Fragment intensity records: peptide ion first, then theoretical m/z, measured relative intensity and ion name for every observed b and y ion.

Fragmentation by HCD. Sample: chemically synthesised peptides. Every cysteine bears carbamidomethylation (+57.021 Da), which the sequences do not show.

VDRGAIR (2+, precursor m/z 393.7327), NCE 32
175.119	85	y1
215.103	8	b2
250.135	2	b5^2
286.685	100	y5^2
288.203	5	y2
344.198	12	y6^2
359.240	6	y3
371.204	9	b3
416.262	51	y4
428.225	3	b4
499.262	49	b5
612.346	27	b6

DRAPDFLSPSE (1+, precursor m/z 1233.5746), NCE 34
235.092	2	y2
272.135	14	b2
332.145	14	y3
343.172	16	b3
419.177	12	y4
440.225	13	b4
555.252	100	b5
702.321	6	b6
815.405	6	b7
891.409	5	y8
902.437	9	b8
962.447	3	y9
1086.521	4	b10
1118.548	67	y10

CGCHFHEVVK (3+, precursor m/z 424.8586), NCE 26
147.113	60	y1
218.059	9	b2
246.181	21	y2
258.078	2	b4^2
306.179	18	y5^2
345.250	14	y3
378.090	7	b3
379.713	25	y6^2
400.142	27	b6^2
448.243	33	y7^2
464.663	100	b7^2
474.292	30	y4
514.197	65	b8^2
528.258	33	y8^2
556.769	60	y9^2
563.732	10	b9^2
611.351	24	y5
662.217	6	b5
758.420	11	y6
799.276	3	b6
895.478	3	y7
928.319	9	b7
1027.387	5	b8

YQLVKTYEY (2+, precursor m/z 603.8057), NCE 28
182.081	37	y1
292.129	100	b2
311.124	6	y2
405.213	26	b3
474.187	2	y3
504.282	7	b4
513.269	18	b8^2
575.235	3	y4
632.377	1	b5
703.330	35	y5
733.424	6	b6
802.398	36	y6
896.488	5	b7
915.482	81	y7
1025.530	14	b8
1043.541	5	y8

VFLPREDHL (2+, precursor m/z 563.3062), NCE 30
132.102	10	y1
247.144	95	b2
269.161	10	y2
360.228	8	b3
383.696	16	y6^2
384.188	13	y3
440.238	30	y7^2
497.759	24	b8^2
513.772	26	y8^2
669.331	3	y5
742.425	4	b6
766.384	100	y6
857.452	31	b7
879.468	55	y7
994.510	7	b8
1026.537	18	y8

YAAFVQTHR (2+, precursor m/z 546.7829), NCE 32
175.119	21	y1
235.108	81	b2
271.146	2	y4^2
306.145	41	b3
312.178	11	y2
320.680	9	y5^2
394.214	16	y6^2
413.226	22	y3
429.733	22	y7^2
453.213	5	b4
465.251	16	y8^2
541.284	67	y4
552.282	2	b5
640.353	80	y5
781.388	1	b7
787.421	69	y6
858.458	100	y7
929.495	30	y8

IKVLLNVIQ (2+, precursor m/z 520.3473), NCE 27
147.076	100	y1
242.186	6	b2
260.160	34	y2
341.255	5	b3
359.229	3	y3
390.771	12	b7^2
454.339	11	b4
473.272	7	y4
567.423	14	b5
586.356	6	y5
681.466	13	b6
780.534	65	b7
798.508	3	y7
893.618	54	b8
926.603	3	y8

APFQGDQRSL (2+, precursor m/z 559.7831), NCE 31
132.102	4	y1
169.097	45	b2
219.134	5	y2
316.166	9	b3
375.235	6	y3
402.204	2	y7^2
444.224	4	b4
475.738	2	y8^2
503.294	100	y4
524.265	18	y9^2

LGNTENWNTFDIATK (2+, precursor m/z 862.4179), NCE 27
147.113	17	y1
171.113	9	b2
248.160	40	y2
285.156	25	b3
319.198	78	y3
386.203	19	b4
432.282	36	y4
515.246	18	b5
547.309	33	y5
605.299	2	y10^2
629.289	11	b6
694.377	28	y6
720.344	5	y12^2
777.365	8	y13^2
795.425	41	y7
805.876	4	y14^2
815.368	11	b7
909.468	100	y8
929.411	4	b8
1030.459	4	b9
1095.547	68	y9
1177.527	2	b10
1209.590	88	y10
1292.554	10	b11
1338.632	40	y11
1405.638	4	b12
1439.680	18	y12
1476.675	3	b13
1553.723	1	y13
1610.745	2	y14

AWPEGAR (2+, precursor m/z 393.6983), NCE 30
175.119	9	y1
258.124	15	b2
265.140	44	y5^2
303.178	22	y3
432.220	20	y4
529.273	100	y5

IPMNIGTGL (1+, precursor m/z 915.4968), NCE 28
189.123	2	y2
211.144	10	b2
290.171	3	y3
342.185	5	b3
347.193	6	y4
456.228	100	b4
460.277	9	y5
569.312	71	b5
574.320	12	y6
626.333	19	b6
705.360	4	y7
727.381	18	b7
784.402	18	b8
802.413	51	y8